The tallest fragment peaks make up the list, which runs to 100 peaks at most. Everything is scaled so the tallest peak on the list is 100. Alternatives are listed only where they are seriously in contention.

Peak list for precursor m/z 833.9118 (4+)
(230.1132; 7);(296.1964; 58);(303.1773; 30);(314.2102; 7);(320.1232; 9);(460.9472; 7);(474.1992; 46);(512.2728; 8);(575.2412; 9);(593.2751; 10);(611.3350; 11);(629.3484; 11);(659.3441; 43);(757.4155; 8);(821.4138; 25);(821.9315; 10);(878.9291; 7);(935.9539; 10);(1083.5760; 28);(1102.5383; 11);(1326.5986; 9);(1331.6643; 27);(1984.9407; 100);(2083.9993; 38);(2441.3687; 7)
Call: LTVVDTPGFGDFVNNDESWRPIVDNIEQR
Estimated probability: 0.90
Modifications: none; Formula: C147H222N40O49; Share of listed intensity explained: 81%; Backbone bonds with an ion: 11 of 28; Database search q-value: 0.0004; Precursor neutral mass: 3331.618 Da; Order not fixed by the main ion series: L1-V3, V4-T6, P7-D11, E17-R20, P21-D24, N25-E27, Q28-R29
What each peak is: y2 +QR (303.1773), y5 +NIE (659.3441), y9 (1083.5760), y13++ (821.4138), y14++ +D (878.9291), y15++ +N (935.9539), y16 +N (1984.9407), y17 +V (2083.9993), b3 +LTV (314.2102), b6 +VDT (629.3484), b11 (1102.5383), b3-H2O (296.1964), b6-H2O (611.3350), internal FGD (320.1232), internal PGFGD (474.1992)

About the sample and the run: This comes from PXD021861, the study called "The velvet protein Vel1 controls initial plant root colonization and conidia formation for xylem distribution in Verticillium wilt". Sample from Verticillium dahliae JR2. Sample conditions: strain: JR2; material: mycelium; medium: potato dextrose medium; time: 72 h growth; extract: GFP-Trap affinity pull-down. Digestion of the proteins employed trypsin. The data come from Q Exactive HF. Fragments with a clear isotope pattern were recalculated as singly charged ions.